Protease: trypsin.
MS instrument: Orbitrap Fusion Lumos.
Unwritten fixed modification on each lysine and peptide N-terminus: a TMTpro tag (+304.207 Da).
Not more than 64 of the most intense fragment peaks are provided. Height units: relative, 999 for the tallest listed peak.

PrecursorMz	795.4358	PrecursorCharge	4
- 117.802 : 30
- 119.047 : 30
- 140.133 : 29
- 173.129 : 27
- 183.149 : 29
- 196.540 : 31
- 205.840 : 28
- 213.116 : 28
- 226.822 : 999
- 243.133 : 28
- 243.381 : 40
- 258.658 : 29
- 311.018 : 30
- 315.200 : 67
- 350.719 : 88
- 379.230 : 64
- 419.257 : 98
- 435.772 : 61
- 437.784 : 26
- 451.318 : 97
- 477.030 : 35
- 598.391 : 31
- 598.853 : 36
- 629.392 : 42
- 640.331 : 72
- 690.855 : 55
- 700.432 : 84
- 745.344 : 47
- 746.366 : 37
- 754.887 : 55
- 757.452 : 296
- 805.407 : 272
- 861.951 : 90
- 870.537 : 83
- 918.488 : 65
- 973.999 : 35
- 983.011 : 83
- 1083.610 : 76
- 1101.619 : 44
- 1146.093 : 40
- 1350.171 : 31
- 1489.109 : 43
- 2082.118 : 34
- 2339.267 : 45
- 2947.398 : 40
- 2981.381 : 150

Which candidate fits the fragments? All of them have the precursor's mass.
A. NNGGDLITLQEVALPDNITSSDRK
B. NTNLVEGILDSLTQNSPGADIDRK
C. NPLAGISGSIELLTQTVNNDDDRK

Option C.

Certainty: secure
Ion assignments: 757.452: b5, 805.407: y11++, 419.257: b1, 451.318: y1, 861.951: y12++, 700.432: b4, 870.537: b6, 983.011: y14++, 1083.610: b9-H2O, 640.331: y8++, 918.488: y13++, 690.855: y9++, 754.887: y10++, 1101.619: b9, 629.392: b3, 1146.093: y18-H2O++, 746.366: y10-NH3++, 973.999: y14-H2O++, 243.133: internal IE